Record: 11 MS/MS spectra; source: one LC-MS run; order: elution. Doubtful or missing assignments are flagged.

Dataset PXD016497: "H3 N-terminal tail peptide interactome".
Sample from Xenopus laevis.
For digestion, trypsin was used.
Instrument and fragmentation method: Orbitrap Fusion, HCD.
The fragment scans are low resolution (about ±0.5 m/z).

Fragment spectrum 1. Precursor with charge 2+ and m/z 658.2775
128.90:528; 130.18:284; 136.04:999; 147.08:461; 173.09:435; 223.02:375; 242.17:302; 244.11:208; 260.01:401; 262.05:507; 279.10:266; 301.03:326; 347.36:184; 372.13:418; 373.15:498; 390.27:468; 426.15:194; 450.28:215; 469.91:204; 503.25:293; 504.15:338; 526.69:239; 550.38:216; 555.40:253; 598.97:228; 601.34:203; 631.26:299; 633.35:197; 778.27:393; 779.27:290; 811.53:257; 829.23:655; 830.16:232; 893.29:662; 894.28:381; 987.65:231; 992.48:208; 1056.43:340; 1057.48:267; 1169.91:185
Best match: DGSYDM[Oxidation]QIQDK (prob. 0.99)
Elemental formula: C53H82N14O23S; Calculated monoisotopic mass: 1314.5398 Da; Cleavages seen: 9 of 10
Ion assignments: [(136.04, "imm(Y)"), (147.08, "y1"), (173.09, "b2"), (244.11, "y2-H2O"), (260.01, "b3"), (262.05, "y2"), (372.13, "y3-H2O"), (373.15, "y3-NH3"), (390.27, "y3"), (503.25, "y4"), (631.26, "y5"), (778.27, "y6"), (893.29, "y7"), (894.28, "y7 M+1"), (1056.43, "y8"), (1057.48, "y8 M+1")]

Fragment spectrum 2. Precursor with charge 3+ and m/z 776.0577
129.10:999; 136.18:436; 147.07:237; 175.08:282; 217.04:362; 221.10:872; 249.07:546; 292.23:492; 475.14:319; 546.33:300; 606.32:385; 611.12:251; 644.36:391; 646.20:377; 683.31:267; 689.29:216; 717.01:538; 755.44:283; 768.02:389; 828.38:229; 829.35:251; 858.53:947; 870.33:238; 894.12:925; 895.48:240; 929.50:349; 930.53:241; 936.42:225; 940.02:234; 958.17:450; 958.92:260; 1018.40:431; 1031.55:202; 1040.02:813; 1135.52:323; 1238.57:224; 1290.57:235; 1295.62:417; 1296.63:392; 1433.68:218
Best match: TFYKAPSVHGGYGGQGISVSSAR (prob. 0.90)
Elemental formula: C103H156N30O32; Calculated monoisotopic mass: 2325.1502 Da; Cleavages seen: 12 of 22
Ion assignments: [(136.18, "imm(Y)"), (175.08, "y1"), (221.10, "a2"), (249.07, "b2"), (475.14, "b14(3+)"), (606.32, "y6"), (683.31, "b13(2+)"), (717.01, "y15(2+)"), (858.53, "y18(2+)"), (894.12, "y19(2+)"), (895.48, "b18-H2O(2+)"), (958.17, "y20(2+)"), (1018.40, "y11"), (1031.55, "b9"), (1040.02, "y21(2+)"), (1238.57, "y13"), (1290.57, "b12-H2O"), (1295.62, "y14"), (1296.63, "y14 M+1")]

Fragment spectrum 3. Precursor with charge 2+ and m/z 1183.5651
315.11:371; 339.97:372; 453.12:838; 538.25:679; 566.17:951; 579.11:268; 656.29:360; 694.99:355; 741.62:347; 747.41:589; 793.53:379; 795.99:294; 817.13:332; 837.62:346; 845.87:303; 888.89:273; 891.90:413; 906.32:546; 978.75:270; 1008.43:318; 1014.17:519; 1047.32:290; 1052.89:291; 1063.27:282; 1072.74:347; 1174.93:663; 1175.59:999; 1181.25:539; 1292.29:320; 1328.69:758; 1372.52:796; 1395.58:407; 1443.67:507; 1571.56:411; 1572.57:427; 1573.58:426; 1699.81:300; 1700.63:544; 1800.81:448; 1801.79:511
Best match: HSDLITKEASFEYLQNEGER (prob. 0.90)
Elemental formula: C102H156N28O37; Calculated monoisotopic mass: 2365.1186 Da; Cleavages seen: 6 of 19; Organism: Xenopus laevis
Ion assignments: [(339.97, "b3"), (453.12, "b4"), (538.25, "a5"), (566.17, "b5"), (906.32, "b8-H2O"), (1008.43, "y8"), (1014.17, "y17(2+)"), (1174.93, "precursor-H2O(2+)"), (1571.56, "y13"), (1572.57, "y13 M+1"), (1699.81, "y14"), (1800.81, "y15"), (1801.79, "y15 M+1")]

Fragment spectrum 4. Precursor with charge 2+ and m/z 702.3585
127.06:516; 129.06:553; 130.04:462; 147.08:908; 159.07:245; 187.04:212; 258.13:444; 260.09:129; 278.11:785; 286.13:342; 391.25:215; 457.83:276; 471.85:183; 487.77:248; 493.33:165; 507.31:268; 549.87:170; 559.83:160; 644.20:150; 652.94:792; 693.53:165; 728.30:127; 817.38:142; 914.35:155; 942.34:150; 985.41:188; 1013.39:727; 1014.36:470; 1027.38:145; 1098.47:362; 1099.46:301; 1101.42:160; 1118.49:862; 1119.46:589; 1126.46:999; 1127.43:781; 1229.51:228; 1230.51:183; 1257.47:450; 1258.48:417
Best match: KEGGSQQKVADEK (prob. 0.45) / KRM[Oxidation]GPGATAGGQEK (prob. 0.05)
Different peptides fit this precursor.
Ion assignments for the leading candidate: [(129.06, "y1-H2O"), (147.08, "y1"), (258.13, "b2"), (391.25, "y3"), (471.85, "b9(2+)"), (507.31, "b10(2+)"), (693.53, "precursor-H2O(2+)"), (817.38, "y7"), (942.34, "b9"), (985.41, "a10"), (1013.39, "b10"), (1014.36, "b10 M+1"), (1229.51, "a12"), (1257.47, "b12"), (1258.48, "b12 M+1")]

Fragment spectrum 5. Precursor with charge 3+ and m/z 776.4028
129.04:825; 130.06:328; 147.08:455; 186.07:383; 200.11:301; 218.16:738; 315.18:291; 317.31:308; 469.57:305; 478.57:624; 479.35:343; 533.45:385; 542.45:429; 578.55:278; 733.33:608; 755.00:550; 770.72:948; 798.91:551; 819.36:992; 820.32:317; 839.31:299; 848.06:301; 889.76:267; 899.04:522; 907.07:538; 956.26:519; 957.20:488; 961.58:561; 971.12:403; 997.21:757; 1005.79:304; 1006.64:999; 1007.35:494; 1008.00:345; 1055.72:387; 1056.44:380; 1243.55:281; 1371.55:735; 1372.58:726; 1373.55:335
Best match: [Acetyl]-SGQSITDRITAAQHSVTGSAVAK (prob. 0.99)
Elemental formula: C96H163N31O36; Calculated monoisotopic mass: 2326.1877 Da; Cleavages seen: 11 of 22
Ion assignments: [(129.04, "y1-H2O"), (147.08, "y1"), (200.11, "y2-H2O"), (218.16, "y2"), (315.18, "b3"), (317.31, "y3 or y7(2+)"), (578.55, "y12(2+)"), (733.33, "y22(3+)"), (755.00, "b14(2+)"), (770.72, "precursor-H2O(3+)"), (819.36, "y9"), (820.32, "y9 M+1"), (839.31, "b16-NH3(2+) or b16-H2O(2+)"), (848.06, "b16(2+)"), (889.76, "b17-H2O(2+) or b17-NH3(2+)"), (907.07, "y18(2+)"), (956.26, "y10"), (1005.79, "b20(2+)"), (1007.35, "y20(2+)"), (1055.72, "b21(2+)"), (1243.55, "b12"), (1371.55, "b13"), (1372.58, "b13 M+1")]

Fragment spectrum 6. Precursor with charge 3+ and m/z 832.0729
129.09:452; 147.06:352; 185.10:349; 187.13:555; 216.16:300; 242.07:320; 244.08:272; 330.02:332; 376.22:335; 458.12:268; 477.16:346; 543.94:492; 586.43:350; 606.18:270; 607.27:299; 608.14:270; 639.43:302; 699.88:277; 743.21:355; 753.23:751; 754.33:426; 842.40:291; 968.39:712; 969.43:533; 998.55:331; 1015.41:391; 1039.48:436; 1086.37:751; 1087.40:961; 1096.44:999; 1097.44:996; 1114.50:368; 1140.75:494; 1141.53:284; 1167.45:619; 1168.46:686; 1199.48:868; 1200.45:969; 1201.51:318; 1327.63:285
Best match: LSELDDRADALQAGASQFETSAAK (prob. 0.50) / LTDLDDRADALQAGASQFETSAAK (prob. 0.35)
Different peptides fit this precursor.
Ion assignments for the leading candidate: [(129.09, "y1-H2O"), (147.06, "y1"), (330.02, "b3"), (376.22, "y4"), (477.16, "y5"), (543.94, "b10(2+)"), (606.18, "y6"), (699.88, "b13(2+)"), (753.23, "y7"), (754.33, "y7 M+1"), (968.39, "y9"), (969.43, "y9 M+1"), (1015.41, "b9"), (1039.48, "y10"), (1086.37, "b10"), (1096.44, "y11"), (1167.45, "y12"), (1199.48, "b11"), (1327.63, "b12")]

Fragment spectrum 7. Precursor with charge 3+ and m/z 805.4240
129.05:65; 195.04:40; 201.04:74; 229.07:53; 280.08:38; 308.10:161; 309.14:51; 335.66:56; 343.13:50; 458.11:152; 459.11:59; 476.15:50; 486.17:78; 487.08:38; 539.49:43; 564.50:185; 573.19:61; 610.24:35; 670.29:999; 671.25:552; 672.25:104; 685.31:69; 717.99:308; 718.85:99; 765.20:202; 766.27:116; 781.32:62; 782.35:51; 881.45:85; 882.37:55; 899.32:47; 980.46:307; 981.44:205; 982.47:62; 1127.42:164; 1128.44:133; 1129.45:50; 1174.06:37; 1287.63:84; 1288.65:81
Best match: AKPSSVDPVVPPIPMNDPPPGFR (prob. 0.90)
Elemental formula: C110H172N28O31S; Calculated monoisotopic mass: 2413.2464 Da; Cleavages seen: 9 of 22; Organism: Xenopus laevis
Ion assignments: [(280.08, "b3-NH3"), (335.66, "y6(2+)"), (343.13, "b7(2+)"), (458.11, "y4-H2O"), (459.11, "y4-H2O M+1"), (476.15, "y4"), (539.49, "b11(2+)"), (564.50, "y10(2+)"), (573.19, "y5"), (670.29, "y6"), (671.25, "y6 M+1"), (685.31, "b7"), (717.99, "y13(2+)"), (881.45, "b9"), (899.32, "y8"), (980.46, "b10"), (981.44, "b10 M+1"), (1127.42, "y10"), (1128.44, "y10 M+1"), (1287.63, "b13"), (1288.65, "b13 M+1")]

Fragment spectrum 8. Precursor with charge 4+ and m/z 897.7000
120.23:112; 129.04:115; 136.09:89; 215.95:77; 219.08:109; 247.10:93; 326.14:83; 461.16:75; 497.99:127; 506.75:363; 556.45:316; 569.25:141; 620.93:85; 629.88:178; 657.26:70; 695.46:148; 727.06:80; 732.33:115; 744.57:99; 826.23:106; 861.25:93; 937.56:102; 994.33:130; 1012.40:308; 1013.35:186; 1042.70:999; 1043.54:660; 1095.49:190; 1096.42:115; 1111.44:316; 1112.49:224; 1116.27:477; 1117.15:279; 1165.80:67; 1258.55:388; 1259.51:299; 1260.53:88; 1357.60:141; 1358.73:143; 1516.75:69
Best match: NTEEKPIEAVFVFPLDQDSAVYSFEATVEGKK (prob. 0.90)
Elemental formula: C163H247N37O54; Calculated monoisotopic mass: 3586.7719 Da; Cleavages seen: 10 of 31
Ion assignments: [(129.04, "y1-H2O"), (136.09, "imm(Y)"), (215.95, "b2"), (461.16, "y4"), (506.75, "b9(2+)"), (556.45, "b10(2+)"), (629.88, "b11(2+) or y11(2+)"), (695.46, "y19(3+)"), (732.33, "y7"), (744.57, "y20(3+)"), (861.25, "y8"), (937.56, "y17(2+)"), (994.33, "b9-H2O or y18(2+)"), (1012.40, "b9"), (1013.35, "b9 M+1"), (1042.70, "y19(2+)"), (1095.49, "y10"), (1096.42, "y10 M+1"), (1111.44, "b10"), (1112.49, "b10 M+1"), (1116.27, "y20(2+) or b20(2+)"), (1258.55, "y11 or b11"), (1357.60, "y12 or b12")]

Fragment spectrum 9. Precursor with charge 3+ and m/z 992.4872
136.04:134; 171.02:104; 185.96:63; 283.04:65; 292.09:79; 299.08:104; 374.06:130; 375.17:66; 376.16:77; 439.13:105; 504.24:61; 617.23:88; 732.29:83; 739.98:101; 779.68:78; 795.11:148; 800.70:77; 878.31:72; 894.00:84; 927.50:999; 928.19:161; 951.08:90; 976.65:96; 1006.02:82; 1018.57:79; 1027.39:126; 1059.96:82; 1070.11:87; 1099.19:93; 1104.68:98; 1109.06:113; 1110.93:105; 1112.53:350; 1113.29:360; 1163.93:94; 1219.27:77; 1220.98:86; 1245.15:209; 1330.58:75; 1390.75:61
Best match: STQGIYQFVLSGEESGNWFLDLKNDK (prob. 0.90)
Elemental formula: C134H199N33O44; Calculated monoisotopic mass: 2974.4349 Da; Cleavages seen: 9 of 25; Organism: Xenopus laevis
Ion assignments: [(136.04, "imm(Y)"), (171.02, "b2-H2O"), (299.08, "b3-H2O"), (374.06, "b4"), (376.16, "y3"), (504.24, "y4"), (617.23, "y5"), (732.29, "y6"), (976.65, "y17(2+)"), (1113.29, "b20-H2O(2+)"), (1163.93, "y20(2+)"), (1245.15, "y21(2+)"), (1330.58, "y23(2+)")]

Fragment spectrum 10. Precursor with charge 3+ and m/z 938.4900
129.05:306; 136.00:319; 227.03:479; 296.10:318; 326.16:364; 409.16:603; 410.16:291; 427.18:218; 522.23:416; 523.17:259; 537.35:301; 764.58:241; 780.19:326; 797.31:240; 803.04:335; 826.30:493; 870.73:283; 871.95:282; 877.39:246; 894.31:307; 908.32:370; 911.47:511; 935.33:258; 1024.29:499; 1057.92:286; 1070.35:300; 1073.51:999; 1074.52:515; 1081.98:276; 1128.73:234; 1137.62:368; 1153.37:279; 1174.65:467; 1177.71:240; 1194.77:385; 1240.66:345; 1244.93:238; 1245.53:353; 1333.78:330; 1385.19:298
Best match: [Acetyl]-ALVTLQVSSLDVGSNITPVQDDEKSR (prob. 0.90)
Elemental formula: C119H201N33O45; Calculated monoisotopic mass: 2812.4454 Da; Cleavages seen: 7 of 25; Organism: Xenopus laevis
Ion assignments: [(227.03, "b2"), (326.16, "b3"), (409.16, "b4-H2O"), (427.18, "b4"), (522.23, "b5-H2O"), (537.35, "y9(2+)"), (870.73, "b17(2+)"), (877.39, "y7"), (1024.29, "y19(2+) or b20-H2O(2+)"), (1073.51, "y9"), (1074.52, "y9 M+1"), (1081.98, "b21-H2O(2+) or b21-NH3(2+)"), (1128.73, "y21-H2O(2+)"), (1137.62, "y21(2+)"), (1174.65, "y10"), (1244.93, "y23(2+)")]

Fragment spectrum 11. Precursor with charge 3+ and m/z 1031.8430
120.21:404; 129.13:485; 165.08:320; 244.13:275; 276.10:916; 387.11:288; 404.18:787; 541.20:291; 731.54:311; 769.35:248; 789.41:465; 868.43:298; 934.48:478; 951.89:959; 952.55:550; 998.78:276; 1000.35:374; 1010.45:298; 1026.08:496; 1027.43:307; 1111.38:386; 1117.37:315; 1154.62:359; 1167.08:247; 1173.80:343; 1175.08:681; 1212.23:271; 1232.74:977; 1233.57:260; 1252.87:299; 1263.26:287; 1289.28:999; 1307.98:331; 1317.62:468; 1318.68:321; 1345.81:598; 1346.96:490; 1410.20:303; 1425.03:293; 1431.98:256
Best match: FQQLLDDESDPLDFLYQSAVEVTHRK (prob. 0.99)
Elemental formula: C138H209N35O46; Calculated monoisotopic mass: 3092.5091 Da; Cleavages seen: 13 of 25
Ion assignments: [(129.13, "y1-H2O"), (276.10, "b2"), (387.11, "b3-NH3"), (404.18, "b3"), (541.20, "y4"), (769.35, "y6"), (789.41, "y13(2+)"), (868.43, "y7"), (951.89, "y16(2+)"), (1026.08, "precursor-H2O(3+)"), (1117.37, "y19(2+)"), (1154.62, "y10"), (1175.08, "y20(2+)"), (1232.74, "y21(2+)"), (1289.28, "y22(2+)"), (1317.62, "y11"), (1318.68, "y11 M+1"), (1345.81, "y23(2+)")]